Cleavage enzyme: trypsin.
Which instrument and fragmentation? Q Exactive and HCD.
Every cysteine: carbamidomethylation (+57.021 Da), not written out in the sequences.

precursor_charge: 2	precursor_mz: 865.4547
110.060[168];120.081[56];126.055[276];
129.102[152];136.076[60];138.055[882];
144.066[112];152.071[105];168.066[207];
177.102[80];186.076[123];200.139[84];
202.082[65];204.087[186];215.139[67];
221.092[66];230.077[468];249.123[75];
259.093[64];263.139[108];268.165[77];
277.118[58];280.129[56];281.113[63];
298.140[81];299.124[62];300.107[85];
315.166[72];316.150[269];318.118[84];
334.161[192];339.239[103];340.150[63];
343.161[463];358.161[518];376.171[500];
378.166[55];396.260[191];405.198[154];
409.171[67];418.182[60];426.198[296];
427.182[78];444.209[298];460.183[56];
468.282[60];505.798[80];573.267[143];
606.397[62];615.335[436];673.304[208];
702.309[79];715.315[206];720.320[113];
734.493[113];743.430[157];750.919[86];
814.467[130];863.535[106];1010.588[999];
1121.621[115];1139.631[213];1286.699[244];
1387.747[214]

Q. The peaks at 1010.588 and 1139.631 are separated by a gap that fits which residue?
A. The distance between the peaks is 129.043, which fits the residue mass of glutamate (E), 129.043.

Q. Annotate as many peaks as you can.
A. y(3) = 405.20 | y(5) = 615.34 | y(6) = 743.43 | y(7) = 814.47 | y(9) = 1010.59 | y(9)^2 = 505.80 | y(10) = 1139.63 | y(11) = 1286.70 | y(12) = 1387.75 | y(13)^2 = 750.92 | b(2) = 230.08 | b(3) = 343.16 | b(4) = 444.21 | b(6) = 720.32 | y(2)-18 = 259.09 | y(10)-18 = 1121.62 | b(4)-18 = 426.20 | b(4)-17 = 427.18 | b(5)-18 = 573.27 | b(6)-18 = 702.31 | a(2) = 202.08 | a(3) = 315.17 | internal AK = 200.14 | internal LT = 215.14 | internal TF = 249.12 | internal PVA = 268.17 | internal FE = 277.12 | internal KPL = 339.24 | internal TFE = 378.17 | internal PVAK = 396.26 | internal PLKE = 468.28 | internal PVAKPL = 606.40 | imm(F) = 120.08

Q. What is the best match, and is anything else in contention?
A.
1) NDLTFEPVAKPLKEE, probability 0.99

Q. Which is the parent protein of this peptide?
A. General secretion pathway protein C (lspC, A0A130PW51), residues 155 to 169; number of other genes with the same peptide: 3.